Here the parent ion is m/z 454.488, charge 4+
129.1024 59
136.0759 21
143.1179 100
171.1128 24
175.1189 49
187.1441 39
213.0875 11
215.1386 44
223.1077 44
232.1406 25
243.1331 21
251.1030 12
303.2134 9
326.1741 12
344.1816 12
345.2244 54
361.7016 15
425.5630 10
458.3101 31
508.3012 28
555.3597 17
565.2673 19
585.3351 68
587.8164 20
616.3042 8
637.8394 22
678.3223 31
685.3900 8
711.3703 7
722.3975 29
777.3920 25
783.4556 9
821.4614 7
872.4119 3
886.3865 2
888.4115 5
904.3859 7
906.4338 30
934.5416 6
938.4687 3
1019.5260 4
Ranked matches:
- KEISDDSEKPPMILGR | 0.90
Molecular formula: C77H131N21O27S
Matched intensity: 21%
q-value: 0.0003
Peaks accounted for: y1 +R at 175.1189, y2 +G at 232.1406, y3 +L at 345.2244, y4 +I at 458.3101, y7 +PPM at 783.4556, b8 at 904.3859, b10++ +KP at 565.2673, b8-H2O at 886.3865
Further peaks fit a co-eluting peptide: AVQELVHPVVDR/3 at m/z 454.59, with b2 at 171.1128, y5 at 585.3351, y6 at 722.3975, y7 at 821.4614, y8 at 934.5416

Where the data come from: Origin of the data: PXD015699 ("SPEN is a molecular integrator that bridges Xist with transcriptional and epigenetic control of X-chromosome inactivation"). In terms of species, the sample is from Mus musculus. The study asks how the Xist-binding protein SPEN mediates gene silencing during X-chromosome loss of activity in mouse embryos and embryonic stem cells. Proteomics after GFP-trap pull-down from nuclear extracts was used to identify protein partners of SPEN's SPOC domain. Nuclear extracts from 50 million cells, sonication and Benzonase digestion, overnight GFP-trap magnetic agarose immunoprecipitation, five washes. Experimental condition: material: nuclear extract; extract: GFP-trap immunoprecipitate. Proteolysis: trypsin. Peptides were fragmented with HCD and the spectra were recorded on Q Exactive HF-X.